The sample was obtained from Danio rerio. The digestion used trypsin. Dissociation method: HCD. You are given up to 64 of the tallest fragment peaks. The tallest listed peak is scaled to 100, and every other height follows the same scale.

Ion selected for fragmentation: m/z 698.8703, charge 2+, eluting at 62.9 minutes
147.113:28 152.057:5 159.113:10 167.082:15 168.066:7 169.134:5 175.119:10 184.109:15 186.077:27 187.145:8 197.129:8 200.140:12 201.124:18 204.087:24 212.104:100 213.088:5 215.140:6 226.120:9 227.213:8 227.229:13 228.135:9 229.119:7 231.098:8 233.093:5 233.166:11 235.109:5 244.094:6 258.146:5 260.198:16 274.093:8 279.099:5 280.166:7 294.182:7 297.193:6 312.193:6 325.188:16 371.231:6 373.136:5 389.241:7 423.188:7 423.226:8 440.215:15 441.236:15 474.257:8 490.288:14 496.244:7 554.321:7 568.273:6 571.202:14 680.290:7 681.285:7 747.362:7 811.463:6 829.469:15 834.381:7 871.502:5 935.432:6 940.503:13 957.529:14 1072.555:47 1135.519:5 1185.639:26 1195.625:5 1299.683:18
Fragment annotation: {"y1 +K": 147.113, "y2 +I": 260.198, "y3 +E": 389.241, "y4 +T": 490.288, "y7 +EPL": 829.469, "y8 +Q": 957.529, "y9 +D": 1072.555, "y10 +I": 1185.639, "y11 +N": 1299.683, "b2 +PN": 212.104, "b3 +I": 325.188, "b4 +D": 440.215, "b5 +Q": 568.273, "y3-H2O": 371.231, "y7-H2O": 811.463, "y8-NH3": 940.503, "b4-NH3": 423.188, "b6-NH3": 680.290, "a2": 184.109, "a3": 297.193, "internal LT-CO": 187.145, "internal LT-H2O": 197.129, "internal NI-CO": 200.140, "internal ID-CO": 201.124, "internal TE-H2O": 213.088, "internal LT": 215.140, "internal NI": 228.135, "internal ID": 229.119, "internal TE": 231.098, "internal DQ": 244.094, "internal PLT-H2O": 294.182, "internal PLT": 312.193, "internal DQE": 373.136, "internal EPLT": 441.236, "internal PLTEI": 554.321}
Call: PNIDQEPLTEIK (prob. 99%)
Modified residues: none | Calculated mass: 1395.7246 Da | Mass error: +1.1 ppm | Bond coverage: 9 of 11 | Protein's organism: Danio rerio | Order taken from the database: E6-L8